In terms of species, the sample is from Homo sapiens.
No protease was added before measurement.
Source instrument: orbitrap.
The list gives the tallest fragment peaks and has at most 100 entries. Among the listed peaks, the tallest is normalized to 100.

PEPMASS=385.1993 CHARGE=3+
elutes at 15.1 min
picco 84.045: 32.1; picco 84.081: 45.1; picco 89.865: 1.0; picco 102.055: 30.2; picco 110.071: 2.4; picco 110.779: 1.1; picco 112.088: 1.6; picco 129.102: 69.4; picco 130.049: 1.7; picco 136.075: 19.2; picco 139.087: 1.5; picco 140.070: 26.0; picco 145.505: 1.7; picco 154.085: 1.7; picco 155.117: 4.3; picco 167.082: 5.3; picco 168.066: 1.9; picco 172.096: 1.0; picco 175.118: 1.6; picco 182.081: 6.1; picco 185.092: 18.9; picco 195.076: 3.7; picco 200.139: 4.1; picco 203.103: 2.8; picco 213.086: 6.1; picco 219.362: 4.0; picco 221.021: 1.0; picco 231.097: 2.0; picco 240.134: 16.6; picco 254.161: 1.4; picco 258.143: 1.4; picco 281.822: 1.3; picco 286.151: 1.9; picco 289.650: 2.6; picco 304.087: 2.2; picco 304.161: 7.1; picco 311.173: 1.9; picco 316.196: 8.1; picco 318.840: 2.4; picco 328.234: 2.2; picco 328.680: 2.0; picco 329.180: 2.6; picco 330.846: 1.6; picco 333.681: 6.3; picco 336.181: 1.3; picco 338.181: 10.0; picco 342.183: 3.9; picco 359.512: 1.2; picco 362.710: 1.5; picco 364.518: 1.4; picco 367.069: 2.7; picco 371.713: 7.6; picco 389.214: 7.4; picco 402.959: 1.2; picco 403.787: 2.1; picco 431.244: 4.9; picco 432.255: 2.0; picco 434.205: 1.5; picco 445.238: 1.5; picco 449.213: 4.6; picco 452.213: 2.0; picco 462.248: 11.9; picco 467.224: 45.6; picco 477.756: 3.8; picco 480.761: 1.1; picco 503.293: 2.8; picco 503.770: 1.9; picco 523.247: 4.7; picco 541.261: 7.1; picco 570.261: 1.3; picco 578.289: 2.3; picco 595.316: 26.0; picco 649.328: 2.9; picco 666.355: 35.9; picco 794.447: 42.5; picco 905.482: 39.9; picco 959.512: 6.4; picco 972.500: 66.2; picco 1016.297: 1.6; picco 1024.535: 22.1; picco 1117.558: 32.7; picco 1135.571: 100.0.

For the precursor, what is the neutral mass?
The calculation (m/z − 1.00728) × 3 returns 1152.576 Da.

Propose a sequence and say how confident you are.
ETEKAKERY (99%)

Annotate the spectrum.
84.045 (Imm-E-H2O); 84.081 (Imm-K-NH3); 102.055 (a1); 112.088 (Imm-R-NH3); 136.075 (Imm-Y); 182.081 (y1); 200.139 (int KA); 203.103 (a2); 213.086 (b2-H2O); 231.097 (b2); 240.134 (int EK-H2O); 258.143 (int EK); 286.151 (int ER); 289.650 (y4-NH3^2+); 311.173 (int EKA-H2O); 328.234 (int KAK); 329.180 (int EKA); 333.681 (y5^2+); 338.181 (y2); 342.183 (y8^3+); 389.214 (y6-NH3^2+); 449.213 (y3-H2O); 462.248 (y7^2+); 467.224 (y3); 477.756 (b8-H2O^2+); 503.770 (y8-H2O^2+); 541.261 (b5-H2O); 578.289 (y4-NH3); 595.316 (y4); 649.328 (y5-NH3); 666.355 (y5); 794.447 (y6); 905.482 (y7-H2O); 972.500 (b8); 1024.535 (y8)